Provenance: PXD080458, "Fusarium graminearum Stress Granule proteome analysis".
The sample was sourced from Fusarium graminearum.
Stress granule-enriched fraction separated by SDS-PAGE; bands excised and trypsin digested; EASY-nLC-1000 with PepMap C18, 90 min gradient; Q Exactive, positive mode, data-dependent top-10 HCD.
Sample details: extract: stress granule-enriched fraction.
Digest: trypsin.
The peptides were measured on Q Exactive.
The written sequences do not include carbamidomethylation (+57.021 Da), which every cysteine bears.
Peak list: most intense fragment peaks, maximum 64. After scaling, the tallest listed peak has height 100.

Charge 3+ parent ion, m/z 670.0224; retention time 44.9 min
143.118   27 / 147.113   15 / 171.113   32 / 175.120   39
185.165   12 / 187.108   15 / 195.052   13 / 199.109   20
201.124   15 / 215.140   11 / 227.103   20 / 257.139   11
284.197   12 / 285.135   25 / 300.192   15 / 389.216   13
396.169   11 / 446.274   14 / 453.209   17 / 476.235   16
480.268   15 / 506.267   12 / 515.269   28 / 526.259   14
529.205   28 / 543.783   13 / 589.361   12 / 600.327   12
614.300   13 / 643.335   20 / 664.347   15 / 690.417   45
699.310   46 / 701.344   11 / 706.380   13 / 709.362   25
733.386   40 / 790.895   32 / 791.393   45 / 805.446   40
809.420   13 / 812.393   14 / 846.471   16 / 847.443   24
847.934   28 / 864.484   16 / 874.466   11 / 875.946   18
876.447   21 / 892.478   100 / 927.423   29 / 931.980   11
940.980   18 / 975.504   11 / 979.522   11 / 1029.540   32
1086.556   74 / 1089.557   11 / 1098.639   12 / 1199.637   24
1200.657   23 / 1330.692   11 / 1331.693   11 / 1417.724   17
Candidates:
* KSVIYSMLGHSDTITSLR - almost certain, 99%
Modifications: none | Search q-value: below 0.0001
Fragment ions: 143.118 -> int. LG-CO; 171.113 -> int. LG; 175.120 -> y1; 187.108 -> int. SV; 199.109 -> b2-NH3; 201.124 -> int. SL; 215.140 -> int. TI; 300.192 -> int. SVI; 506.267 -> y9-H2O++; 515.269 -> y9++; 543.783 -> y10++; 589.361 -> y5; 600.327 -> y11++; 664.347 -> prec-NH3+++; 690.417 -> y6; 701.344 -> b13-H2O++; 709.362 -> y13++; 790.895 -> y14++; 791.393 -> y14++ isotope; 805.446 -> y7; 809.420 -> b7; 847.443 -> y15++; 874.466 -> y8-H2O; 892.478 -> y8; 931.980 -> y17-NH3++; 979.522 -> b9; 1029.540 -> y9; 1086.556 -> y10; 1199.637 -> y11; 1330.692 -> y12; 1331.693 -> y12 isotope; 1417.724 -> y13
Likely co-fragmented peptide: HFEDLGLDPEIANHNEIGSLSGGQK (4+, m/z 670.08): 147.113 -> y1; 285.135 -> b2; 389.216 -> y4; 529.205 -> b4; 699.310 -> b6; 733.386 -> y8; 812.393 -> b7; 846.471 -> y9; 927.423 -> b8; 1089.557 -> y11